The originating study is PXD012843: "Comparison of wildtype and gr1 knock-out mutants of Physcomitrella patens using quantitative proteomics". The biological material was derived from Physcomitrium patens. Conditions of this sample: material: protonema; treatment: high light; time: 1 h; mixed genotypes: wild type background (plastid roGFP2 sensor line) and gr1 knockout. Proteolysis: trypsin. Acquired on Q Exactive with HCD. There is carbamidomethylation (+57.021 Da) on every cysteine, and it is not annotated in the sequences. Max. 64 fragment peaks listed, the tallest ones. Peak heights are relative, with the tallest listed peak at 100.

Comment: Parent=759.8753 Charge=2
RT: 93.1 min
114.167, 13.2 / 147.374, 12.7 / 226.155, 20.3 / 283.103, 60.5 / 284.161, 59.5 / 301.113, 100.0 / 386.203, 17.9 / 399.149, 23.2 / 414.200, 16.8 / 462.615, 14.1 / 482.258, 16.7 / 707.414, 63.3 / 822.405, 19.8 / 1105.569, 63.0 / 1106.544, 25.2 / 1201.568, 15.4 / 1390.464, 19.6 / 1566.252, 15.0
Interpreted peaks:
ion	m/z
y3	284.16
y5	482.26
y7	707.41
y11	1105.57
b3	301.11
b4	414.20
b3-H2O	283.10
a4	386.20
internal PK	226.16
internal PDAD	399.15
Candidates, best first: {"EGNLPDADPKPTPPA": "90%"}
PTMs: none | Calculated monoisotopic mass: 1517.7362 Da | Mass error: -0.1 ppm | Share of listed intensity explained: 77% | Backbone bonds with an ion: 5 of 14 | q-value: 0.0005 | Source protein: L-ascorbate peroxidase (LOC112285230, A9U1S4) | Residues whose order the peaks leave open: E1-N3, P5-D8, P9-K10, P11-T12, P13-A15